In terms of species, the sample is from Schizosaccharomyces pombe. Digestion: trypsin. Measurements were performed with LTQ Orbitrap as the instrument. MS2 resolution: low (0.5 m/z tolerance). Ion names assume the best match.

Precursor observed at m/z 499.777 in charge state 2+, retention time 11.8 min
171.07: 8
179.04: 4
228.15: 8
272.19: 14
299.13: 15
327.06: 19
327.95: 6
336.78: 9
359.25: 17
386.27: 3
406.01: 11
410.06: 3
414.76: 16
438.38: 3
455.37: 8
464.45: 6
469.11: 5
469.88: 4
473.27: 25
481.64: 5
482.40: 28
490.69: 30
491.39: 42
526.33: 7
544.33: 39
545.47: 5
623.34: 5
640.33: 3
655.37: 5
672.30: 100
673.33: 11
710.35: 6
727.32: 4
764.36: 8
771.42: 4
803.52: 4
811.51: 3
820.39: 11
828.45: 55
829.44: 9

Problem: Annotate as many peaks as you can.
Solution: 171.07 (b2); 228.15 (b3); 272.19 (y2); 299.13 (a4); 336.78 (y6++); 359.25 (y3); 386.27 (y7++); 414.76 (y8++); 438.38 (b5-NH3); 455.37 (b5); 464.45 (y9++); 473.27 (y4); 490.69 (parent-H2O++); 544.33 (y5); 545.47 (y5 isotope); 623.34 (b7-NH3); 640.33 (b7); 655.37 (y6-NH3); 672.30 (y6); 673.33 (y6 isotope); 710.35 (b8-NH3); 727.32 (b8); 771.42 (y7); 811.51 (y8-NH3); 828.45 (y8); 829.44 (y8 isotope)

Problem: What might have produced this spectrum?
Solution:
#1 AVGVQANSPR - very high

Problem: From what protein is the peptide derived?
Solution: Large ribosomal subunit protein eL28 (rpl44, O14069), residues 53 to 62.